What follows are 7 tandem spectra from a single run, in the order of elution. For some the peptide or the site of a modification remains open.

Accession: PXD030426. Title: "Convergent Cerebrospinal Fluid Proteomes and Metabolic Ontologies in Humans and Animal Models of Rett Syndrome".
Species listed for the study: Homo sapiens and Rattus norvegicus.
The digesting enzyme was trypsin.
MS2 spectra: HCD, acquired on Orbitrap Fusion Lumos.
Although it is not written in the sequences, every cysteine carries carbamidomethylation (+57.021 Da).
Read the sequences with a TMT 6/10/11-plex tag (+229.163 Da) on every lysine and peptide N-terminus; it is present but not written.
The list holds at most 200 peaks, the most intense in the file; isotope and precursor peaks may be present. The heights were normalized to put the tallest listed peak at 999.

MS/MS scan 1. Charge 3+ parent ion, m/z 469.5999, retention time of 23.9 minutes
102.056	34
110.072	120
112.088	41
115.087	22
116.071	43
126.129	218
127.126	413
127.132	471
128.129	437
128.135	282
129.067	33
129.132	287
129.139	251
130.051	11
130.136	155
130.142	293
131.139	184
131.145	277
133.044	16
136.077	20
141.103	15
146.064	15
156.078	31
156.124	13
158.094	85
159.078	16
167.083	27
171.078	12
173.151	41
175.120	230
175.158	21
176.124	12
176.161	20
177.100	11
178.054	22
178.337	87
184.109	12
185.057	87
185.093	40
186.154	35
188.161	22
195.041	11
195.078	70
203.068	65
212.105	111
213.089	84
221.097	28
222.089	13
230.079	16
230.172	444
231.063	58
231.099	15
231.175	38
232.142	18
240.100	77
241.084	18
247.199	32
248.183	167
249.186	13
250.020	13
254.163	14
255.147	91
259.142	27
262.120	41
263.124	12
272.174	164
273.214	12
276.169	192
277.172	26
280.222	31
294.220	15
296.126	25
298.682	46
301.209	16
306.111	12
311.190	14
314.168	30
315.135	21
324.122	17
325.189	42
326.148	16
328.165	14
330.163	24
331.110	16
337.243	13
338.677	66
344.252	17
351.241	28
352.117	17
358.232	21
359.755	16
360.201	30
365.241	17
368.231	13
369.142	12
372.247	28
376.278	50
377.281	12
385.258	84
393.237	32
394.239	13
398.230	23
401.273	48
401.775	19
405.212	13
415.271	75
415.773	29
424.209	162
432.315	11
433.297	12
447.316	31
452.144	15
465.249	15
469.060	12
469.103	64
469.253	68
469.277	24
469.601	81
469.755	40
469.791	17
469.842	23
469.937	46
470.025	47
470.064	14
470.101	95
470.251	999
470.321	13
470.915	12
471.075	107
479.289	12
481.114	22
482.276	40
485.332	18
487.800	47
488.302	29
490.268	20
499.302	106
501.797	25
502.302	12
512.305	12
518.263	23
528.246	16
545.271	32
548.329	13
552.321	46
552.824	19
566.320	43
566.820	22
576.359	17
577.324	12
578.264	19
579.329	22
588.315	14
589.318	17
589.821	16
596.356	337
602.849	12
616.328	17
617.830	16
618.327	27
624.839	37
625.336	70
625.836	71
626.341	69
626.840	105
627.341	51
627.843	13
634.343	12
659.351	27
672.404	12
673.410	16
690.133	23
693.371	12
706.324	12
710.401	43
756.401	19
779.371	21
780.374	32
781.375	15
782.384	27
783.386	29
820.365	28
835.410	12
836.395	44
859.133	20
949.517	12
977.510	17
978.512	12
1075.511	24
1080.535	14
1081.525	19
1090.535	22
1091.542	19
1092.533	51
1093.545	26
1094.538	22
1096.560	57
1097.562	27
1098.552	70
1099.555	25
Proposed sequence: unknown

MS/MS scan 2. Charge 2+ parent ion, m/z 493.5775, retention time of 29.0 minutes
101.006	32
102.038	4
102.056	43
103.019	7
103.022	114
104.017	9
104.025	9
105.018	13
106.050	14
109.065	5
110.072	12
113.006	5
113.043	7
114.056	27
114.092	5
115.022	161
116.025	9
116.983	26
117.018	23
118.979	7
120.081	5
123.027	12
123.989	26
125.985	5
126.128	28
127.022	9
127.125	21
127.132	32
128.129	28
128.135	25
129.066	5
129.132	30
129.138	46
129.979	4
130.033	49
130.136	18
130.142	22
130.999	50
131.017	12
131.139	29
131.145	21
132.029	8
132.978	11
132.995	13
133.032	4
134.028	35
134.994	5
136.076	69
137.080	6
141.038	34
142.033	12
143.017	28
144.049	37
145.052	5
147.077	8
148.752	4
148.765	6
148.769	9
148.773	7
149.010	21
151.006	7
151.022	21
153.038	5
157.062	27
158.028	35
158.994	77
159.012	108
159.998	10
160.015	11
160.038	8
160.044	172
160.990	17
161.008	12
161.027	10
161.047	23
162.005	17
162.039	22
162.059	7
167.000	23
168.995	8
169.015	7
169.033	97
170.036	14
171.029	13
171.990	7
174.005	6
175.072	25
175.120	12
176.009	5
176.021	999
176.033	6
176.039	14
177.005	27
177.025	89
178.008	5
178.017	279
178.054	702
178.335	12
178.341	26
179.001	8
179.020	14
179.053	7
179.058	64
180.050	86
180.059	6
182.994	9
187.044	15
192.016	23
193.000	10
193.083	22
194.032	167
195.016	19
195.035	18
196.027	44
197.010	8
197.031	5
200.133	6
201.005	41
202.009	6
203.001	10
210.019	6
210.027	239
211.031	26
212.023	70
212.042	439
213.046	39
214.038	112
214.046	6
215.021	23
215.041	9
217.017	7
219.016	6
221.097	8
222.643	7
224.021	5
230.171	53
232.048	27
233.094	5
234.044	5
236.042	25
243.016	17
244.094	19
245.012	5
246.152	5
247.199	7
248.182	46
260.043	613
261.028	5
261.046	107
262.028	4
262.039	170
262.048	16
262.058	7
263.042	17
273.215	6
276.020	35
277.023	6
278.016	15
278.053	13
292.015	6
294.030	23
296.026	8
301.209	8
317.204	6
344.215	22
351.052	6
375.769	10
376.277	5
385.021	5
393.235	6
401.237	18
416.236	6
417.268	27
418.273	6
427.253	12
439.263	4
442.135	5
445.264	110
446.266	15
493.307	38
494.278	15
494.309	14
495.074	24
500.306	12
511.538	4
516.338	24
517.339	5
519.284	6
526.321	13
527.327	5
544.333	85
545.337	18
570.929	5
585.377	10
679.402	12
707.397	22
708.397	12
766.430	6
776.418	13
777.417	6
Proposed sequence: not identified

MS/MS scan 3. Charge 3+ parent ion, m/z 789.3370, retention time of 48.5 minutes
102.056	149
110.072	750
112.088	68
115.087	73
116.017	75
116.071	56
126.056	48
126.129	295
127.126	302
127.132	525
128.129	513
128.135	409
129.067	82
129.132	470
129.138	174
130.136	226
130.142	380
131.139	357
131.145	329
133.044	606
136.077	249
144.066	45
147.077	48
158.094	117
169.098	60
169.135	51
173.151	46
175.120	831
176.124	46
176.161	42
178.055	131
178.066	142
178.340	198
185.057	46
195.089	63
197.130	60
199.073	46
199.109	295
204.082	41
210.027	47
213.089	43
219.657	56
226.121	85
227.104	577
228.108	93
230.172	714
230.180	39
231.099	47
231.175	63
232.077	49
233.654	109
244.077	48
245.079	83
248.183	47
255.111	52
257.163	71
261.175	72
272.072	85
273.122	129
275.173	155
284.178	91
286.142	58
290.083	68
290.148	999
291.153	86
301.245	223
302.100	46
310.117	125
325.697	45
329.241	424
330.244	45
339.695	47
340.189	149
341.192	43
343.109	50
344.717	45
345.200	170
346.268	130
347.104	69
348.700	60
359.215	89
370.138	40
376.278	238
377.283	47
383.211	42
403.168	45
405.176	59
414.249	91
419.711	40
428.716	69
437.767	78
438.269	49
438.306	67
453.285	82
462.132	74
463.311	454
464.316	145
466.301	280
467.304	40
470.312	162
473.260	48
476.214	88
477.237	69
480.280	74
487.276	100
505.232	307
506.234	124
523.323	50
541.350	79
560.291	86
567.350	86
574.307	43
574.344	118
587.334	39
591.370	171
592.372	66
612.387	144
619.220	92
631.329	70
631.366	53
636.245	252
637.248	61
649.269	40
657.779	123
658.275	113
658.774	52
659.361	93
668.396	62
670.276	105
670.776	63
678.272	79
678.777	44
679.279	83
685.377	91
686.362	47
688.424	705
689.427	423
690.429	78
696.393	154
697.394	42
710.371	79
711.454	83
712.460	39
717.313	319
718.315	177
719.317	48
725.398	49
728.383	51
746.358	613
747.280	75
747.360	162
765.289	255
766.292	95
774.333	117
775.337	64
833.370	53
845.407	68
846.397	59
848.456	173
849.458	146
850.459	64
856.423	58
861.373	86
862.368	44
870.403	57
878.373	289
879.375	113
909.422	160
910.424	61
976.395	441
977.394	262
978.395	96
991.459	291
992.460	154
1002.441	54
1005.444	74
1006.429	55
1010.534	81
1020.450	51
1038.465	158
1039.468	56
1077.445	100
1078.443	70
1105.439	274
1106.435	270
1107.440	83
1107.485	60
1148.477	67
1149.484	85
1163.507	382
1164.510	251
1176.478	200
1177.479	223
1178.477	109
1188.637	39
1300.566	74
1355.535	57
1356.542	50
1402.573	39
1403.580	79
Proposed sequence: no confident match

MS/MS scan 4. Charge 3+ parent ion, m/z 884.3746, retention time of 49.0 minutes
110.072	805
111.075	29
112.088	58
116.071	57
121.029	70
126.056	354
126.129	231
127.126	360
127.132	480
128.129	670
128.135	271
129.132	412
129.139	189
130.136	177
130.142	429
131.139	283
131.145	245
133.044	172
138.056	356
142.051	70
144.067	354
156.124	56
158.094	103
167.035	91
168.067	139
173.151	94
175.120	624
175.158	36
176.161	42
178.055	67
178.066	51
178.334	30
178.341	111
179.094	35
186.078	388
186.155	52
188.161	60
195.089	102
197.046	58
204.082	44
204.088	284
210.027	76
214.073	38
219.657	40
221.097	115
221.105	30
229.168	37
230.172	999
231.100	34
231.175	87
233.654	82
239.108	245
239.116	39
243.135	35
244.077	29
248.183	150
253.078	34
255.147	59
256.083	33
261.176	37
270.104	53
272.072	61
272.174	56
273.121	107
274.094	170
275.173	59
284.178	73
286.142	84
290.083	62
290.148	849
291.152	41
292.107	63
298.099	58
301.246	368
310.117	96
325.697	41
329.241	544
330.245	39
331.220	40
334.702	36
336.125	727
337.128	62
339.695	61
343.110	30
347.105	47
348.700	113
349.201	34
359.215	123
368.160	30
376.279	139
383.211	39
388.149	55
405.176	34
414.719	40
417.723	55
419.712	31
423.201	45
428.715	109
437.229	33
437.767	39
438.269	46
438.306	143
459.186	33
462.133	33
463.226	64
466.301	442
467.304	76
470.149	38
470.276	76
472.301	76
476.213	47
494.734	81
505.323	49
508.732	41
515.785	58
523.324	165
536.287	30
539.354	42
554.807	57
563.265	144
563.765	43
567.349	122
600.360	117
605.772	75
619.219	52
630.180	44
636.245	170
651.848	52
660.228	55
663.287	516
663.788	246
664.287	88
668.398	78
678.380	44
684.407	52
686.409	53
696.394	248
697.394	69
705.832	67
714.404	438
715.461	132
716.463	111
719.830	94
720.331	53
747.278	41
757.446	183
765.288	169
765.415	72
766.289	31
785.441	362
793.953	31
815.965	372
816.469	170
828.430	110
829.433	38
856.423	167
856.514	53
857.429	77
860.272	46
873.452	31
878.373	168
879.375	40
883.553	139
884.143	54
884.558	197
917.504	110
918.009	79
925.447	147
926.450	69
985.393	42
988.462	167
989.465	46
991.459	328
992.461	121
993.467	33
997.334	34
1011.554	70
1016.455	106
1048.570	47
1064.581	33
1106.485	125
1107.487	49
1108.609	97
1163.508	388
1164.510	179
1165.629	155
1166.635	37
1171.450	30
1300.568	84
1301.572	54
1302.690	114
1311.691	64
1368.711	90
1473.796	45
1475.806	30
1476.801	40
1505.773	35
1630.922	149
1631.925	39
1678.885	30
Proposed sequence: not identified

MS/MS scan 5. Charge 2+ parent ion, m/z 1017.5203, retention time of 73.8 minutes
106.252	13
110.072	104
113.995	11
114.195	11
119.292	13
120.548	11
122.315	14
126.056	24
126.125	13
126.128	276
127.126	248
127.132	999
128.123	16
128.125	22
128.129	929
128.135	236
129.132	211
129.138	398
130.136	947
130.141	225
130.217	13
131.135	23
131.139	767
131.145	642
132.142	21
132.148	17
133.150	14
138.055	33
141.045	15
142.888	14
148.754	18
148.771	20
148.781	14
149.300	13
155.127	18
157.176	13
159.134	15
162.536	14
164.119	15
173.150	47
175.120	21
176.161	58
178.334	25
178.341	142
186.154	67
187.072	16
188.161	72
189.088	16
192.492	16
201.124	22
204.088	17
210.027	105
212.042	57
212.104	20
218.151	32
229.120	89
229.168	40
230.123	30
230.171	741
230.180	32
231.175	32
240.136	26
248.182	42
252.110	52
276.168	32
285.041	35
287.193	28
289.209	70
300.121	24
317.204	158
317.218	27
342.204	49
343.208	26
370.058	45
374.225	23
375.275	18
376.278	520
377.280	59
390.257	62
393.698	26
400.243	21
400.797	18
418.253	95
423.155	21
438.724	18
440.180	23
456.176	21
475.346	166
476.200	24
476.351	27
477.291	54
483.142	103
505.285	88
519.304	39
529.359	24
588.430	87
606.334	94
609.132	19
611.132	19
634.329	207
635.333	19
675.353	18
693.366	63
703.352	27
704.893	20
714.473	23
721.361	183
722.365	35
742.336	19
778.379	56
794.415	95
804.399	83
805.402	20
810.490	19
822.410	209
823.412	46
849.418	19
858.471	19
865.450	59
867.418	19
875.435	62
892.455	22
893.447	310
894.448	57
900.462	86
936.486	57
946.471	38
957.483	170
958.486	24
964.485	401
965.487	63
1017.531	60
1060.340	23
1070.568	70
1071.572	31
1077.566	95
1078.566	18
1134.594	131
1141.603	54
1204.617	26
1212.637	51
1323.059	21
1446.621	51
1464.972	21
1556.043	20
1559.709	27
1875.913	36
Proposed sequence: no confident match

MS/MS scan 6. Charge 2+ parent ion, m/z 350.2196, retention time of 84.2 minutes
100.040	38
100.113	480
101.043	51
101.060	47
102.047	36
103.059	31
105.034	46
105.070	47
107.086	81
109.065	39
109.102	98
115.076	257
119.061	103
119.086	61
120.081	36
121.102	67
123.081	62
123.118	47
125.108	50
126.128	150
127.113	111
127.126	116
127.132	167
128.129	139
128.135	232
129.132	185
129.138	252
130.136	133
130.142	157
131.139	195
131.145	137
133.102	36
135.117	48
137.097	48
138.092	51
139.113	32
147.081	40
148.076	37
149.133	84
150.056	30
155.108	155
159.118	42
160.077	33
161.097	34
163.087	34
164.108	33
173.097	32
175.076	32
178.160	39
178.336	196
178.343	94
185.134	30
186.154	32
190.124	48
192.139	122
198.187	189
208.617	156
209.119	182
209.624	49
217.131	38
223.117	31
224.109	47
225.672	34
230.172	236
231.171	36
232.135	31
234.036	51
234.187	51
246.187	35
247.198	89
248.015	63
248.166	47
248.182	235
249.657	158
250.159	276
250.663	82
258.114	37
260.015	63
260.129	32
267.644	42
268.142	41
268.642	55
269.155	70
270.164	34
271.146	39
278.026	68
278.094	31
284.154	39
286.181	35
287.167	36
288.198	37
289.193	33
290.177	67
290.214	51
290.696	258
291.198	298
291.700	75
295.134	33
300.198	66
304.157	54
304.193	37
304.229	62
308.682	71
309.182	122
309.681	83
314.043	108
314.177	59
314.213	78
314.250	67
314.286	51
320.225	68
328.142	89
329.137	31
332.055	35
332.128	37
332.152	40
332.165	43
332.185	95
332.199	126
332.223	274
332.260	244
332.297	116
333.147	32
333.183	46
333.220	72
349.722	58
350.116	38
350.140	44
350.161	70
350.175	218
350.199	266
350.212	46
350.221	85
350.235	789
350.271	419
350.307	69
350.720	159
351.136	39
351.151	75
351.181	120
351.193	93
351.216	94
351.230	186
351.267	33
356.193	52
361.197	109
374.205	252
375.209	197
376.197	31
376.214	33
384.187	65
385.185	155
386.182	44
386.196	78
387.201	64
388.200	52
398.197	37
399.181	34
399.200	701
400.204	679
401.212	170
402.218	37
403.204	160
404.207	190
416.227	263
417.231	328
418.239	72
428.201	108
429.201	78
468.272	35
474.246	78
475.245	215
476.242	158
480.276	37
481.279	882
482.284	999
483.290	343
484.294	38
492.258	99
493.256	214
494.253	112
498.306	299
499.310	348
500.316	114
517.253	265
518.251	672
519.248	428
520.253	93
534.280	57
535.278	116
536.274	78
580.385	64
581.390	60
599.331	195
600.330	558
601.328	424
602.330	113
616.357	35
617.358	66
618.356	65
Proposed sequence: not identified

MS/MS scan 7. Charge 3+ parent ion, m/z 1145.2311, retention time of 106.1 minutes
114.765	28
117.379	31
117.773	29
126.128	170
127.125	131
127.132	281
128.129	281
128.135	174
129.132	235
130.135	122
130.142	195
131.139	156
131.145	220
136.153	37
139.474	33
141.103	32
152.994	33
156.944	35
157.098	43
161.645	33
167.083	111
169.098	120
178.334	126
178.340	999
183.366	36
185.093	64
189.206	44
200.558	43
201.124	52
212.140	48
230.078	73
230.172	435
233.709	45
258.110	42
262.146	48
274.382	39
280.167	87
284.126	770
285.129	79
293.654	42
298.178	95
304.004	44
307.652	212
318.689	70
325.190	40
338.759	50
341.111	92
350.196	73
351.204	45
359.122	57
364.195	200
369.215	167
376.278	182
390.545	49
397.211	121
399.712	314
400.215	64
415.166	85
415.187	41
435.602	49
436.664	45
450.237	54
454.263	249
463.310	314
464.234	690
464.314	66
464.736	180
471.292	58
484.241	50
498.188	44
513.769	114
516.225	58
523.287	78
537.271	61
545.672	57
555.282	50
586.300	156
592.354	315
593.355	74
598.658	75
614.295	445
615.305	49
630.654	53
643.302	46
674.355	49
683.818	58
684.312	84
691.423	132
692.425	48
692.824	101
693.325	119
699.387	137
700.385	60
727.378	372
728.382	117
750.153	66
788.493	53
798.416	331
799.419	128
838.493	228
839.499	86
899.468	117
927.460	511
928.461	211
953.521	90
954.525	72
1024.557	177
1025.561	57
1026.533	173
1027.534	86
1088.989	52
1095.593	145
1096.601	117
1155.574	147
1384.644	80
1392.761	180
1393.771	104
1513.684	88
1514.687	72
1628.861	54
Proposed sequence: none found
Seems to contain ions of: SHCIAEVENDEMPADLPSLAADFVESK/3 at m/z 1144.89, with 376.278: y(1), 454.263: b(2), 463.310: y(2), 592.354: y(3), 614.295: b(3), 691.423: y(4), 727.378: b(4), 798.416: b(5), 927.460: b(6), 1024.557: y(7), 1095.593: y(8), 1155.574: b(8), 1384.644: b(10), 1392.761: y(11), 1513.684: b(11)